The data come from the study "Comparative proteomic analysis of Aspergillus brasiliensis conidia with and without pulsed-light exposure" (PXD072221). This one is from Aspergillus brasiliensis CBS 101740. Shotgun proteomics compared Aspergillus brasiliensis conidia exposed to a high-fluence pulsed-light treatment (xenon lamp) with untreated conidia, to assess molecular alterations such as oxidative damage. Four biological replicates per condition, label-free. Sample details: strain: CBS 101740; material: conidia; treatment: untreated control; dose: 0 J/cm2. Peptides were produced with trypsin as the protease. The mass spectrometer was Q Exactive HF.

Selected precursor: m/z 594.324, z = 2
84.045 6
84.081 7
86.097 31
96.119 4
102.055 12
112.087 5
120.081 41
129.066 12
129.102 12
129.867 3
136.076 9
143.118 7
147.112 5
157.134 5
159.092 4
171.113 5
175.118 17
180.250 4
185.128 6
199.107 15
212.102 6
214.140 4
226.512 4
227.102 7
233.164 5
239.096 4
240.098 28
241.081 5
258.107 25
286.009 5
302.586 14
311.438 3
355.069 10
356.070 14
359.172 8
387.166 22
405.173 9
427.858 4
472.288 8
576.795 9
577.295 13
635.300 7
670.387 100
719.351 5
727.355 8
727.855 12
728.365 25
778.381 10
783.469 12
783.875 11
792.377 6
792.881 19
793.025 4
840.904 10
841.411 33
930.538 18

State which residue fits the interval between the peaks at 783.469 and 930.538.
The gap comes to 147.069. The residue that fits is phenylalanine (F), residue mass 147.068.

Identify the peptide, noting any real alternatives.
EQFLPTPVTR (near certain, 99%)

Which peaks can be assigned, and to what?
Imm-E-18 (84.045); Imm-L/I (86.097); a1 (102.055); Imm-R-17 (112.087); Imm-F (120.081); internal PT-28 (171.113); y1 (175.118); internal PT (199.107); b2-18 (240.098); b2-17 (241.081); b2 (258.107); b3-18 (387.166); b3 (405.173); y4 (472.288); y6 (670.387); y7 (783.469); y8 (930.538)